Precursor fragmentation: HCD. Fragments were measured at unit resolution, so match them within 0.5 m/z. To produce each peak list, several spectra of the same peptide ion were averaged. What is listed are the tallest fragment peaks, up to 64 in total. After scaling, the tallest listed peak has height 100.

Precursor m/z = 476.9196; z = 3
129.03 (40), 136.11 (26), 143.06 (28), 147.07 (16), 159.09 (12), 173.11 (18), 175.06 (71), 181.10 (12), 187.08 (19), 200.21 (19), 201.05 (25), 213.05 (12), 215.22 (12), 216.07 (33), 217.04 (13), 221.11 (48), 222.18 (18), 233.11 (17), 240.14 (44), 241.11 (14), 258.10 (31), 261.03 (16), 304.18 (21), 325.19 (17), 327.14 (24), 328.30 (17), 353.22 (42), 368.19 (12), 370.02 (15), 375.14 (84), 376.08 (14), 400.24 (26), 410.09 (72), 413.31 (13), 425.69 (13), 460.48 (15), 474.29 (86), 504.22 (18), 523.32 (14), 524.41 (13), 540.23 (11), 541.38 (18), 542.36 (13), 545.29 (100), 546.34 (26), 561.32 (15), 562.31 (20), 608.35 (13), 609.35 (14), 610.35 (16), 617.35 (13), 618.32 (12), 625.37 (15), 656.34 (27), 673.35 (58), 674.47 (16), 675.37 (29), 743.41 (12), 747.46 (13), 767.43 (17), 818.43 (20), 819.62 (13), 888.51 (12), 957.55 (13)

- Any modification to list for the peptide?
  None.

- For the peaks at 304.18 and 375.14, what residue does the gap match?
  It works out to 70.96, which fits alanine (A) (residue mass 71.04).

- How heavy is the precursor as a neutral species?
  Take the m/z, subtract 1.00728, multiply what remains by 3, and you get 1427.737 Da.

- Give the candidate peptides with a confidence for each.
  EQLGLSQQAVAER
Conf.: 99%

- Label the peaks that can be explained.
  [(175.06, "y1"), (240.14, "b2-H2O"), (258.10, "b2"), (304.18, "y2"), (353.22, "b3-H2O"), (375.14, "y3"), (376.08, "y3 iso1"), (400.24, "a4"), (474.29, "y4"), (523.32, "b5-H2O"), (541.38, "b5"), (545.29, "y5"), (546.34, "y5 iso1"), (610.35, "b6-H2O"), (656.34, "y6-NH3"), (673.35, "y6"), (674.47, "y6 iso1"), (888.51, "y8")]

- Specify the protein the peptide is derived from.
  Cytoskeleton protein RodZ (rodZ, P27434), residues 24 to 36.

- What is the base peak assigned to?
  At m/z 545.29: y5, corresponding to the last 5 residues (AVAER), charge 1+.